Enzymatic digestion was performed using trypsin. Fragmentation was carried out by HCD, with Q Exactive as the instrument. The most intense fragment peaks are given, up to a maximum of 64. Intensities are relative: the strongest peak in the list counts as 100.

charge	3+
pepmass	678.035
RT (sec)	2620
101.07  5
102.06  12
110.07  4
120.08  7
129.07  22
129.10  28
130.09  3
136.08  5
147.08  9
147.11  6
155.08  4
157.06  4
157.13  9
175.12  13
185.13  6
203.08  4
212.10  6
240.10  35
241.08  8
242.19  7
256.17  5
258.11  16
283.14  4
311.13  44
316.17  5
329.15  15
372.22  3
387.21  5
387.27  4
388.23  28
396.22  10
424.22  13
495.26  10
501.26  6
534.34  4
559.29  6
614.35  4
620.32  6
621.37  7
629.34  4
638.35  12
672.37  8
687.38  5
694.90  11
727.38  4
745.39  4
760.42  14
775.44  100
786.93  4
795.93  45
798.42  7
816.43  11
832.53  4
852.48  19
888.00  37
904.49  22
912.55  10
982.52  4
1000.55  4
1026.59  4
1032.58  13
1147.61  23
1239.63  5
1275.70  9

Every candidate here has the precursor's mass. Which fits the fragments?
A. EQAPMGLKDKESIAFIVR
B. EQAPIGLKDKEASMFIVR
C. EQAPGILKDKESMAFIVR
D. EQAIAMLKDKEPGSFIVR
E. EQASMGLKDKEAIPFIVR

It is D, EQAIAMLKDKEPGSFIVR. Matched b and y ions by option: 7 for A, 7 for B, 8 for C, 18 for D and 7 for E.

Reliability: confident, 99%
Annotated peaks: 175.12 y1; 387.27 y3; 534.34 y4; 621.37 y5; 775.44 y7; 388.23 y7^2+; 904.49 y8; 1032.58 y9; 1147.61 y10; 1275.70 y11; 638.35 y11^2+; 694.90 y12^2+; 760.42 y13^2+; 795.93 y14^2+; 852.48 y15^2+; 888.00 y16^2+; 258.11 b2; 329.15 b3; 786.93 y14-H2O^2+; 240.10 b2-H2O; 241.08 b2-NH3; 311.13 b3-H2O; 424.22 b4-H2O; 495.26 b5-H2O; 1239.63 b11-H2O; 620.32 b11-H2O^2+; 102.06 a1; 155.08 internal PG; 157.13 internal AI-CO; 185.13 internal AI; 203.08 internal AM; 242.19 internal LK; 256.17 internal AIA; 316.17 internal IAM; 372.22 internal KDK; 387.21 internal AIAM; 501.26 internal KDKE; 101.07 Imm-Q; 120.08 Imm-F